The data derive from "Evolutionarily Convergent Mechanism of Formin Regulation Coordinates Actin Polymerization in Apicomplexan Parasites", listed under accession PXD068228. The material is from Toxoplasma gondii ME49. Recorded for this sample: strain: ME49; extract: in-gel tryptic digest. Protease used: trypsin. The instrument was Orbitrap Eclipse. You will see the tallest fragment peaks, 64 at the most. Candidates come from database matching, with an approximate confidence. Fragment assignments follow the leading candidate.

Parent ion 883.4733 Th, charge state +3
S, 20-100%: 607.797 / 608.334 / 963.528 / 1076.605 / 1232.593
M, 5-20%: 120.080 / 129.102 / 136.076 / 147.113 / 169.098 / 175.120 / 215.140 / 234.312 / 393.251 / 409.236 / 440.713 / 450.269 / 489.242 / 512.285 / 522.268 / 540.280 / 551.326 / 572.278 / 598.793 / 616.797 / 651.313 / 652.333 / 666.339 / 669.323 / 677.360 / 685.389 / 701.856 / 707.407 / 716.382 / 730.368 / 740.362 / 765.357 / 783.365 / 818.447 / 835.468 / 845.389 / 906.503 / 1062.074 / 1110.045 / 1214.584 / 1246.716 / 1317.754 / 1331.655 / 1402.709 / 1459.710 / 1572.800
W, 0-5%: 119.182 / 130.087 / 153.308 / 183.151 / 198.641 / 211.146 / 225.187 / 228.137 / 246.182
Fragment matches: 147.113 y1 +K, 246.182 y2 +V, 393.251 y3 +F, 450.269 y4 +G, 551.326 y5 +T, 608.334 y6 +G, 707.407 y7 +V, 835.468 y8 +Q, 906.503 y9 +A, 963.528 y10 +G, 1076.605 y11 +L, 1246.716 y13 +GL, 1317.754 y14 +A, 540.280 b7, 669.323 b8 +E, 783.365 b10 +GG, 1232.593 b15, 1331.655 b16 +V, 1402.709 b17 +A, 1459.710 b18 +G, 1572.800 b19 +L, 129.102 y1-H2O, 130.087 y1-NH3, 818.447 y8-NH3, 409.236 y8-H2O++, 522.268 b7-H2O, 651.313 b8-H2O, 765.357 b10-H2O, 1214.584 b15-H2O, 512.285 a7, 228.137 internal-QV, 120.080 imm(F)
Top hit: GAGPSGLEGGPPPSAVAGLLGAQVGTGFVK
Match probability: 99%
PTMs: none
Formula: C118H190N32O37
Intensity explained: 67%
Cleavages seen: 18 of 29
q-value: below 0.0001
Protein's organism: Toxoplasma gondii
Neutral mass: 2647.398 Da